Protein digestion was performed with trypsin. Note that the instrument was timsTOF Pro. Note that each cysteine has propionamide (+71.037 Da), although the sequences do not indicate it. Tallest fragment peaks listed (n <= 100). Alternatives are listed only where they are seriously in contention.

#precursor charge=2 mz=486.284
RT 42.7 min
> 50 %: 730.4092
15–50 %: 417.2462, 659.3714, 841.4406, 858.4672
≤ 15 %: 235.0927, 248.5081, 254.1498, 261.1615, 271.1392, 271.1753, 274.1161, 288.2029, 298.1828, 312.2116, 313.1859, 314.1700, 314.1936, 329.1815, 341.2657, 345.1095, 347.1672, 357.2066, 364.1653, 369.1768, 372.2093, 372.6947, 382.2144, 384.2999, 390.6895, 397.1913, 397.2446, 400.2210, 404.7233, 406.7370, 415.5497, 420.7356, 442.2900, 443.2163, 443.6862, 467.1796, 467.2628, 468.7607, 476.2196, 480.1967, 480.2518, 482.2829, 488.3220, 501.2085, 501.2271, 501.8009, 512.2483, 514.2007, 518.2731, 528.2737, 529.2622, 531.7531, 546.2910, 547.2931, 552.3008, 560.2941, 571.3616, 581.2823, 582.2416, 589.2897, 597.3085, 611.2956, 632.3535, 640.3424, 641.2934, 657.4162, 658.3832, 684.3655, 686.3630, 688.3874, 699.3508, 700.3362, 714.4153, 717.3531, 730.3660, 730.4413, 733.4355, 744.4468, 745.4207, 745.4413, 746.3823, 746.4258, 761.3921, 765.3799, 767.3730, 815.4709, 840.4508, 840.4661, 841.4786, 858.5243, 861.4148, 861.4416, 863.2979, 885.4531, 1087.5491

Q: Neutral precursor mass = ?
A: In daltons, 970.553, from (m/z − 1.00728) × 2.

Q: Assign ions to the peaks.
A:
- 271.18: y2-NH3
- 288.20: y2
- 313.19: b3
- 314.17: int ALE
- 400.22: y3-NH3
- 417.25: y3
- 420.74: y7-H2O^2
- 443.22: int ALEE
- 528.27: y4-H2O
- 529.26: y4-NH3
- 546.29: y4
- 659.37: y5
- 730.41: y6
- 840.45: y7-H2O
- 841.44: y7-NH3
- 858.47: y7

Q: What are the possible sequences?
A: LQALEELR
Assignment confidence: 0.99

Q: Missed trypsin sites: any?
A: Count: 0.

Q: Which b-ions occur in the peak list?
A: b3.

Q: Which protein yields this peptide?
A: Plectin (PLEC, Q15149), residues 1672 to 1679.

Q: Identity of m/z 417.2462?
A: The peak at m/z 417.2462 belongs to y3, i.e. the last 3 residues (ELR), charge 1+.